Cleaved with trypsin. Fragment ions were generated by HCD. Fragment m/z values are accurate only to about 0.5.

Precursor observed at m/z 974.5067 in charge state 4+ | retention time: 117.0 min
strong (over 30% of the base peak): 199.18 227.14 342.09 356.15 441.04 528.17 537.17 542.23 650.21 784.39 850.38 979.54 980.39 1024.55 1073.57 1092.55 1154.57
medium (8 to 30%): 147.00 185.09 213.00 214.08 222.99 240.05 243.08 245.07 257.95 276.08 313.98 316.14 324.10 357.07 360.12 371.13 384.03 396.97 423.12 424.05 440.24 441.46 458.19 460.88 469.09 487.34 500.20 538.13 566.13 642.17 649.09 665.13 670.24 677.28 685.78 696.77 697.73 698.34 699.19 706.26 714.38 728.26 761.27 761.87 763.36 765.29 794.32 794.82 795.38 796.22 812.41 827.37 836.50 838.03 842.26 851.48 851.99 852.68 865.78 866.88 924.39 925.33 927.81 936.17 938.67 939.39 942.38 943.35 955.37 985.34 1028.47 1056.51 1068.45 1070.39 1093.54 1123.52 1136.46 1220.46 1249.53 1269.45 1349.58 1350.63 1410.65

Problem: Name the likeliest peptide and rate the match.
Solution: ILELPFASGTM(ox)SM(ox)LVLLPDEVSGLEQLESIINFEK (confidence 0.98)

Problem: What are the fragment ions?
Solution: y1+ (147.00), a2+ (199.18), b2+ (227.14), y2+ (276.08), b3+ (356.15), b3+ iso1 (357.07), y3+ (423.12), y4+ (537.17), y4+ iso1 (538.13), y5+ (650.21), y6+ (763.36), b7+ (784.39), y7+ (850.38), y7+ iso1 (851.48), y8+ (979.54), y8+ iso1 (980.39), y9+ (1092.55), y9+ iso1 (1093.54), y10+ (1220.46), y11+ (1349.58), b13+ (1410.65)

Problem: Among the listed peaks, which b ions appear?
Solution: b2, b3, b7 and b13.